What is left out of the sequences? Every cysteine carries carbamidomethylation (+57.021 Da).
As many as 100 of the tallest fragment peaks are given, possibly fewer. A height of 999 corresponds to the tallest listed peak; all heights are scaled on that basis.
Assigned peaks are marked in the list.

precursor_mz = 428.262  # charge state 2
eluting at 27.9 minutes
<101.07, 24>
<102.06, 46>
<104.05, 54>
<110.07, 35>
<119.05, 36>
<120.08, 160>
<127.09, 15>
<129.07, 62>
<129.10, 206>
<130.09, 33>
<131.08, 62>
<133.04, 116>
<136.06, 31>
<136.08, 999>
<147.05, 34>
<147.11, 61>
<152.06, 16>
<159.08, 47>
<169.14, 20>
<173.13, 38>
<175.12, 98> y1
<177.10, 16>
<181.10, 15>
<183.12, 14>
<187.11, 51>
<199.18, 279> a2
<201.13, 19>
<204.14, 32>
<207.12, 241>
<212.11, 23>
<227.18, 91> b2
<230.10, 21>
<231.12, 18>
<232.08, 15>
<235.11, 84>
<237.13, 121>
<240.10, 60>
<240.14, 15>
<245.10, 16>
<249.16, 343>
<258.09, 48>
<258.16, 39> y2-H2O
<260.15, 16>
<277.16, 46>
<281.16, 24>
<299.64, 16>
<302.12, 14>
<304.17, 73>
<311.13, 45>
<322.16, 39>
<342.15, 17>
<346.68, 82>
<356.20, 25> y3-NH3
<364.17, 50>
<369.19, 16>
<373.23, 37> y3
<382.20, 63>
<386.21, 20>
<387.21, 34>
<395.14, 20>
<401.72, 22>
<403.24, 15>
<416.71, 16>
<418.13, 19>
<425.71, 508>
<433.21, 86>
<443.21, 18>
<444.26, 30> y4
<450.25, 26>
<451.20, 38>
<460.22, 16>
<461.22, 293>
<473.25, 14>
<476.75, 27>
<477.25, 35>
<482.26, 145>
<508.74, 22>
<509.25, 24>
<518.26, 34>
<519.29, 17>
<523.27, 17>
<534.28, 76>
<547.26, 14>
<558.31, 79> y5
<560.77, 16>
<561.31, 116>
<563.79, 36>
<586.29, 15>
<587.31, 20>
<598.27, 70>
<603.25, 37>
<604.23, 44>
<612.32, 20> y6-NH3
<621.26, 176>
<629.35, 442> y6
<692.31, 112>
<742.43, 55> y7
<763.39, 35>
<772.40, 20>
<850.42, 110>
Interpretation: IIANAPTR (0.99)
Mods: none
Formula: C37H66N12O11
Theoretical neutral mass: 854.4974 Da
Intensity explained: 16%
Cleavages seen: 6 of 7
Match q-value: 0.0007
Stretches of unproven order: P6-T7

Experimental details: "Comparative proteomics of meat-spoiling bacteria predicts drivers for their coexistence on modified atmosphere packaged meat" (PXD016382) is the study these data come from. The sample: material: bacterial cells; medium: meat simulation medium; time: exponential growth phase. The proteins were cleaved with trypsin. Note that the data were acquired on Q Exactive HF-X with HCD fragmentation.